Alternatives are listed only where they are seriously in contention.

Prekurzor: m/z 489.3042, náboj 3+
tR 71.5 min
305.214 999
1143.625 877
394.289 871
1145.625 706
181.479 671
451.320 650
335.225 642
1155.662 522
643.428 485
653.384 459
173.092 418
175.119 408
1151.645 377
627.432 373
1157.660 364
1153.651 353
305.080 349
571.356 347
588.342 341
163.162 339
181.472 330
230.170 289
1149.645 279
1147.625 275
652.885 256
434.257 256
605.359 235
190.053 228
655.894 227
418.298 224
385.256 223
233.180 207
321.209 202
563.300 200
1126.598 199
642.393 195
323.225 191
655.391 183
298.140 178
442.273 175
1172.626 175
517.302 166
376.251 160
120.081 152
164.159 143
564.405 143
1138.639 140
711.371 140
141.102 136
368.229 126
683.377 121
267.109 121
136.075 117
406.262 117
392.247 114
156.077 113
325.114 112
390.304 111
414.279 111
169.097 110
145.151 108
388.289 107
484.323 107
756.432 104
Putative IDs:
#1 [TMTpro]-SGRPAELK[TMTpro] 0.90
Modifications: a TMTpro tag on the N-terminus and a TMTpro tag on K8 | Molecular formula: C52[13C]14H114N14[15N]4O18 | Theoretical neutral mass: 1464.8910 Da
Assigned peaks:
451.320,y1
564.405,y2
392.247,b1
605.359,b3
588.342,b3-NH3
756.432,b5-NH3
305.214,tag ion

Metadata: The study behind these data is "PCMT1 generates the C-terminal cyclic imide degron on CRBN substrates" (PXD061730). The study's record names Homo sapiens and Mus musculus. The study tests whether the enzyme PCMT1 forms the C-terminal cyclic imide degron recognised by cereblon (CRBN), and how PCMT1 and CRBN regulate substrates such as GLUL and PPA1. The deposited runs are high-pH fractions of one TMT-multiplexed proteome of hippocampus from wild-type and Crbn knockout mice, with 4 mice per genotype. Conditions of this sample: run type: fraction series; material: hippocampus; tmt channels: wild type and Crbn knockout mice (4 each); fraction: 10. The sample was digested using trypsin. Acquisition details: instrument Orbitrap Eclipse, fragmentation HCD.